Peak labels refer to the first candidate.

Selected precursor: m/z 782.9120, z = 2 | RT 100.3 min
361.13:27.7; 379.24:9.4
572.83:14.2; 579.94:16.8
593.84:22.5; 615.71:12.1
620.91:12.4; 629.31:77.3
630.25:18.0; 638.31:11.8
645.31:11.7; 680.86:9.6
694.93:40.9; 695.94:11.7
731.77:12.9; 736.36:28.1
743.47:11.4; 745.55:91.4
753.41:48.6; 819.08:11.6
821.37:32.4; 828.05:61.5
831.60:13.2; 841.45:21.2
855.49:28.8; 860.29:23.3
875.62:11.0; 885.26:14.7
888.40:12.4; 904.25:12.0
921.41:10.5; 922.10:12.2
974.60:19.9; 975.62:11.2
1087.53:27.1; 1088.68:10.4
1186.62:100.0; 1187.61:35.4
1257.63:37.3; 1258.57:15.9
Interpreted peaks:
- 361.13: y4-H2O
- 379.24: y4
- 593.84: b10(2+)
- 629.31: b11(2+)
- 694.93: b12(2+)
- 736.36: b6-H2O or y7-H2O
- 745.55: b13(2+)
- 974.60: b8
- 975.62: b8+i
- 1087.53: b9
- 1088.68: b9+i
- 1186.62: b10
- 1187.61: b10+i
- 1257.63: b11
- 1258.57: b11+i
Proposed peptide: DILQQRGYLVAMTG
Confidence in the match: probable
Modifications: none
Calculated monoisotopic mass: 1563.8079 Da
Matched intensity: 55%
Backbone bonds with an ion: 6 of 13
Observed mass: 1563.809 Da
Order not shown by the fragments: D1-Y8

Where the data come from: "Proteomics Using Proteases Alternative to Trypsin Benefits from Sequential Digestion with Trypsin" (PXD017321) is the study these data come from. This sample is of Schizosaccharomyces pombe OY26 origin. Recorded for this sample: strain: oy26; material: whole cell lysate; extract: in-gel digest with AspN. The protease here was Asp-N. Recorded with CID fragmentation (instrument: LTQ Orbitrap Elite). Fragment m/z values are accurate only to about 0.5.